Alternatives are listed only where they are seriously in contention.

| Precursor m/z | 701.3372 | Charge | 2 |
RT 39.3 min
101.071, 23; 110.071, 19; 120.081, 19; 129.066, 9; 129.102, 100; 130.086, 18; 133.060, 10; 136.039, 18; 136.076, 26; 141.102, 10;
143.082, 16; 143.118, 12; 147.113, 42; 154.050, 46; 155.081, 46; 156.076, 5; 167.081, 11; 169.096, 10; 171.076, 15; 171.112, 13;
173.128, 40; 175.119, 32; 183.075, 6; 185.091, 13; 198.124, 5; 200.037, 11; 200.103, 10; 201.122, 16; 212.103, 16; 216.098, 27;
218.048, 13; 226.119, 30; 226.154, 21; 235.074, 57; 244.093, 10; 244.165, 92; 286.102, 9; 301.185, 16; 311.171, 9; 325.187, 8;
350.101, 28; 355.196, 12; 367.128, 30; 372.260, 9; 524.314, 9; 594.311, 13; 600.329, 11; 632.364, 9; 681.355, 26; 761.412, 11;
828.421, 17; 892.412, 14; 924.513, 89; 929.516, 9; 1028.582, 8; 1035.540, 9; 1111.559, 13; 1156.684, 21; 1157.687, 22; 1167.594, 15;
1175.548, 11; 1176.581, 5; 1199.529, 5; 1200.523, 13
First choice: SM(+15.99)DQPGGLGGLEPK - probable
PTMs: oxidation on M2; Molecular formula: C58H96N16O22S; Calculated mass: 1400.6606 Da; Precursor error: -0.5 ppm; Share of listed intensity explained: 43%; Bond coverage: 6 of 13; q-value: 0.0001; Protein match: Coatomer subunit gamma (PANT1444_LOCUS10845, A0A7S0ENX7); Species: Phaeocystis antarctica; Order taken from the database: S1-M2, P5-L8, G9-E12
Peak assignments:
mz,ion
147.113,y1
244.165,y2
600.329,y6
924.513,y10
1167.594,y12
235.074,b2
350.101,b3
129.102,y1-H2O
130.086,y1-NH3
226.154,y2-H2O
355.196,y3-H2O
1035.540,y11-NH3
171.076,b2-CH4SO
286.102,b3-CH4SO
212.103,int. PGG
325.187,int. PGGL
101.071,immonium Q

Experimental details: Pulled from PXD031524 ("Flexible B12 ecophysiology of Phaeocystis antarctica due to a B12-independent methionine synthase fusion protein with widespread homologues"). The sample was taken from Phaeocystis antarctica. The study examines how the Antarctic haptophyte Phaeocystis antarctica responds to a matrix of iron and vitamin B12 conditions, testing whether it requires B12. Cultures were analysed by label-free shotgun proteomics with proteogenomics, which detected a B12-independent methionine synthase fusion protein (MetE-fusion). Protein digestion was performed with trypsin. The mass spectrometer was Q Exactive.